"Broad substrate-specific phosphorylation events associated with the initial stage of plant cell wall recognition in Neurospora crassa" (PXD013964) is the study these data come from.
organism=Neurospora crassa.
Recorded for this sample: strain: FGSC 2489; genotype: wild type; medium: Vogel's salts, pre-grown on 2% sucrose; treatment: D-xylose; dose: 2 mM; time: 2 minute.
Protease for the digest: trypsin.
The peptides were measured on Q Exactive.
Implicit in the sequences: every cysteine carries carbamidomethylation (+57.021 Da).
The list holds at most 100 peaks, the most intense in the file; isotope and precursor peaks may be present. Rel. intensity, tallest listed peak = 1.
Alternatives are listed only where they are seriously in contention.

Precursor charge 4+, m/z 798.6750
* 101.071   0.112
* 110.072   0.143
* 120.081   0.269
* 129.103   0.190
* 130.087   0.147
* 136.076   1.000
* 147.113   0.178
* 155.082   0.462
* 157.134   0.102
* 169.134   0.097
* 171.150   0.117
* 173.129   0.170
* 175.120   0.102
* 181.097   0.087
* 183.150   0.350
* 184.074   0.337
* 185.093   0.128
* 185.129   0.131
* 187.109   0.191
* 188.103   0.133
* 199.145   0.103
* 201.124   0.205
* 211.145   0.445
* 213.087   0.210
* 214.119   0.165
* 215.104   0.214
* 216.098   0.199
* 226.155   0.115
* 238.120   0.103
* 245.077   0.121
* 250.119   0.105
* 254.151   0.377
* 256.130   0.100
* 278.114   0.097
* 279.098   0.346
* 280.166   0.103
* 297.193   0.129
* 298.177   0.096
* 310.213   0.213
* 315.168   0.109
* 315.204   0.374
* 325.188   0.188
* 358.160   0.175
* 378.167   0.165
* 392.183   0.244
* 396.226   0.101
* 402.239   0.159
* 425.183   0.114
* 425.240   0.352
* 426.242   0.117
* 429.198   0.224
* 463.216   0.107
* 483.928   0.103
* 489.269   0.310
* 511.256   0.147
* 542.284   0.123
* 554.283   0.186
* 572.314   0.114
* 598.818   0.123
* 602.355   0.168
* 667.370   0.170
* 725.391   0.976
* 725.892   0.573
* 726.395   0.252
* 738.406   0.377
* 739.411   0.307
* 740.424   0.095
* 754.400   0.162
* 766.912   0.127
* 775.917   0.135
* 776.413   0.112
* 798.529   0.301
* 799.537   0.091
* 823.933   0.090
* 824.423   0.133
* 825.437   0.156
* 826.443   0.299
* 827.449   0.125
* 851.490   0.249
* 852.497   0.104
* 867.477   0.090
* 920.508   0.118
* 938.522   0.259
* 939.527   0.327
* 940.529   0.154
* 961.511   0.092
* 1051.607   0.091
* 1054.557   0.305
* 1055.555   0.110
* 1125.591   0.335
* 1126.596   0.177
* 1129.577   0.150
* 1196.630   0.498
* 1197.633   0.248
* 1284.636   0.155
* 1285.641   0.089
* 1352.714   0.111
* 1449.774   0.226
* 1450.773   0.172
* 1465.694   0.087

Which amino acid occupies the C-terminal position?
Lysine (K)

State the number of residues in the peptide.
Peptide length = 31 residues.

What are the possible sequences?
LSPLVDELALYDVVNTPGVAADLSHISSPAK - almost certain

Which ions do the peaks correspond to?
m/z 110.072: imm(H)
m/z 129.103: y1-H2O
m/z 130.087: y1-NH3
m/z 136.076: imm(Y)
m/z 147.113: y1
m/z 155.082: int. PG
m/z 157.134: int. LA-CO
m/z 171.150: int. VV-CO
m/z 173.129: a2
m/z 183.150: int. PL-CO
m/z 185.093: int. SP
m/z 185.129: int. LA
m/z 187.109: int. VD-CO
m/z 188.103: int. NT-CO
m/z 199.145: int. VV
m/z 201.124: b2
m/z 211.145: int. PL
m/z 214.119: int. VN
m/z 215.104: int. VD
m/z 216.098: int. NT
m/z 238.120: int. TPG-H2O
m/z 245.077: int. DE
m/z 254.151: int. PGV
m/z 256.130: int. TPG
m/z 279.098: int. YD
m/z 280.166: b3-H2O
m/z 297.193: y3-H2O
m/z 298.177: b3
m/z 310.213: int. PLV
m/z 315.168: int. VNT
m/z 315.204: y3
m/z 325.188: int. PGVA
m/z 358.160: int. DEL
m/z 378.167: int. YDV
m/z 392.183: int. LYD
m/z 396.226: int. PGVAA
m/z 402.239: y4
m/z 425.240: int. PLVD
m/z 426.242: int. PLVD 13C
m/z 429.198: int. DELA
m/z 483.928: y15^3+
m/z 489.269: y5
m/z 511.256: int. PGVAAD
m/z 554.283: int. PLVDE
m/z 598.818: y12^2+
m/z 602.355: y6
m/z 667.370: int. PLVDEL
m/z 725.391: y15^2+
m/z 725.892: y15^2+ 13C
m/z 726.395: y15^2+ 13C2
m/z 754.400: b7
m/z 766.912: y16-H2O^2+
m/z 775.917: y16^2+
m/z 776.413: y16^2+ 13C
m/z 823.933: y17-H2O^2+
m/z 824.423: y17-NH3^2+
m/z 826.443: y8
m/z 827.449: y8 13C
m/z 867.477: b8
m/z 920.508: b9-H2O
m/z 938.522: b9
m/z 939.527: y9
m/z 940.529: y9 13C
m/z 1051.607: b10
m/z 1054.557: y10
m/z 1055.555: y10 13C
m/z 1125.591: y11
m/z 1126.596: y11 13C
m/z 1196.630: y12
m/z 1197.633: y12 13C
m/z 1352.714: y14
m/z 1449.774: y15
m/z 1450.773: y15 13C